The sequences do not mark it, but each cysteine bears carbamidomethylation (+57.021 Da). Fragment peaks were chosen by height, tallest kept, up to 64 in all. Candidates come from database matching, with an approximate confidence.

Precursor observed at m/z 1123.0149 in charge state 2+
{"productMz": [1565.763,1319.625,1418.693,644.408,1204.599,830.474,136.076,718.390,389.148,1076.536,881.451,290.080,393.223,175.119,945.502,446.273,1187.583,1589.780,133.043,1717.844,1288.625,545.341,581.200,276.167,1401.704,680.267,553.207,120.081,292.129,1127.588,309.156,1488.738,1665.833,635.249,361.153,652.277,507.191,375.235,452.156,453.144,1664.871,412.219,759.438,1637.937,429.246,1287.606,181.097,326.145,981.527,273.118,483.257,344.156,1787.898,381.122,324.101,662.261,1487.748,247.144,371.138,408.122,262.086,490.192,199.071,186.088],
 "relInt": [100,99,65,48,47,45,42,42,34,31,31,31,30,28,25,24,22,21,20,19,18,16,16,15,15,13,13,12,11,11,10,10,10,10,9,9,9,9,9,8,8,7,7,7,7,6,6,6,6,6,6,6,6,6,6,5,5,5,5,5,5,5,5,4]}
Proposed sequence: AGYCEVFVDQMDADVVAVTR (confidence 99%)
Share of listed intensity explained: 71% | Bonds covered: 17 of 19 | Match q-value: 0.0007
Labelled peaks:
ion	m/z
immonium F	120.08
immonium C(cam)	133.04
immonium Y	136.08
y1	175.12
int VF	247.14
int CE-CO	262.09
y2	276.17
int CE	290.08
b3	292.13
int YC	324.10
int CEV-H2O	371.14
y3	375.24
int GYC	381.12
int CEV	389.15
y4-NH3	429.25
y4	446.27
b4	452.16
int YCE	453.14
y5	545.34
a5	553.21
b5	581.20
y6	644.41
a6	652.28
b6-H2O	662.26
b6	680.27
y7	759.44
y8	830.47
y9	945.50
y10	1076.54
y11-NH3	1187.58
y11	1204.60
y12	1319.63
y13	1418.69
y14	1565.76

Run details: The study covers Spodoptera frugiperda and Trichoplusia ni. Sample conditions: strain: Sf21; material: cells; extract: tryptic peptides, high pH reversed-phase prefractionated; method: MaxQuant Andromeda peak list, HCD FTMS. The sample was digested using trypsin. Where isotope peaks gave a fragment's charge, it was converted to its singly charged m/z.